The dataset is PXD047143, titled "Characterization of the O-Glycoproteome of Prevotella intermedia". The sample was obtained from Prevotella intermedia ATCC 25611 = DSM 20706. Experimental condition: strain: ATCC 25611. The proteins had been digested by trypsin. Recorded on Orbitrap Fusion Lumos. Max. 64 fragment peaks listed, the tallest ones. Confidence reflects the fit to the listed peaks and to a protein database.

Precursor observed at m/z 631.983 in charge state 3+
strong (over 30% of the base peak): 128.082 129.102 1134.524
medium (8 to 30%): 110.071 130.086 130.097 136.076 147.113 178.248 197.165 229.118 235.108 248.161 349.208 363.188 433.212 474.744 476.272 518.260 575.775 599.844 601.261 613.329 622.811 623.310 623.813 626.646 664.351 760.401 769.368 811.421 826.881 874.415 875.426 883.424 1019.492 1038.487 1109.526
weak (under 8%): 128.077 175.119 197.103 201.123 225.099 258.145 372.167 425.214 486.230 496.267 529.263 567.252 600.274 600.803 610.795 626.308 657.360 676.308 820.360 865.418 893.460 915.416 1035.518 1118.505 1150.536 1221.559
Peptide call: KIDGDKQAYDFHLSEK
Probability: 99%
PTMs: none; Formula: C84H128N22O28; Calculated monoisotopic mass: 1892.9268 Da; Matched intensity: 37%; Backbone bonds with an ion: 13 of 15; Neutral mass: 1892.927 Da
Assigned peaks: 110.071 = imm(H); 129.102 = y1-H2O; 130.086 = y1-NH3; 136.076 = imm(Y); 147.113 = y1; 258.145 = y2-H2O; 363.188 = y3; 476.272 = y4; 529.263 = b5; 613.329 = y5; 626.308 = p-NH3+++; 626.646 = p-NH3+++ M+1; 657.360 = b6; 760.401 = y6; 769.368 = y13++; 826.881 = y14++; 865.418 = b15-H2O++; 874.415 = b15++; 875.426 = y7; 883.424 = y15++; 1038.487 = y8; 1109.526 = y9
Looks chimeric with: IDSHFSVETTK/2 at m/z 632.31, with 229.118 = b2; 248.161 = y2; 349.208 = y3; 600.274 = b5; 664.351 = y6; 811.421 = y7; 915.416 = b8; 1035.518 = y9; 1150.536 = y10